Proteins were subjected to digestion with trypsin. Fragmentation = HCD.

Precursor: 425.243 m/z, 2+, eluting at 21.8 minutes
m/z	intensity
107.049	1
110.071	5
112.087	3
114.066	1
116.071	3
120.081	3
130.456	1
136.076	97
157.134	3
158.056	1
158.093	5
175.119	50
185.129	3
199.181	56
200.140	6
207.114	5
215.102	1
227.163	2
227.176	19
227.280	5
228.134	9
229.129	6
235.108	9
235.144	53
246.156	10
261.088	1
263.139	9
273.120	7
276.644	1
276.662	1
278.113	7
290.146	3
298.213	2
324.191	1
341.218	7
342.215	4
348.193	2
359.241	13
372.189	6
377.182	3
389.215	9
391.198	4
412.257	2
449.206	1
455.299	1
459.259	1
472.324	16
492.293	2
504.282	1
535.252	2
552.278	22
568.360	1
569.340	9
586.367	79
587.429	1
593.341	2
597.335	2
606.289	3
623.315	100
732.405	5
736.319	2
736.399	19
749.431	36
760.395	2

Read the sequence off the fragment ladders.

Precursor at m/z 425.243 and 2+, hence neutral mass 848.471 Da.

Take water plus a proton (19.018) as the start and read the y series from the C-terminus:
y1 175.119: +156.101 = R
y2 290.146: +115.027 = D
y3 389.215: +99.069 = V
y4 552.278: +163.063 = Y
y5 623.315: +71.037 = A
y6 736.399: +113.084 = L/I
The whole peptide (MH+) lies 113.08 above the last y ion, matching L/I

In the b series, reading runs from the N-terminus and begins at a proton (1.007):
b2 227.176: +226.169 = possibly L/I + L/I
b3 298.213: +71.037 = A

The peptide in the match is LLAYVDR, at 848.476 Da by calculation. Telling L from I takes more than these masses.

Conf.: probable
Peaks accounted for:
m/z 112.09: imm. R-NH3
m/z 136.08: imm. Y
m/z 157.13: int(LA-CO)
m/z 158.09: y1-NH3
m/z 175.12: y1
m/z 185.13: int(LA)
m/z 199.18: a2
m/z 207.11: int(AY-CO)
m/z 215.10: int(VD)
m/z 227.18: b2
m/z 235.11: int(AY)
m/z 235.14: int(YV-CO)
m/z 263.14: int(YV)
m/z 273.12: y2-NH3
m/z 276.64: y4^2
m/z 290.15: y2
m/z 298.21: b3
m/z 348.19: int(LAY)
m/z 372.19: y3-NH3
m/z 389.22: y3
m/z 449.21: int(AYVD)
m/z 535.25: y4-NH3
m/z 552.28: y4
m/z 606.29: y5-NH3
m/z 623.32: y5
m/z 736.40: y6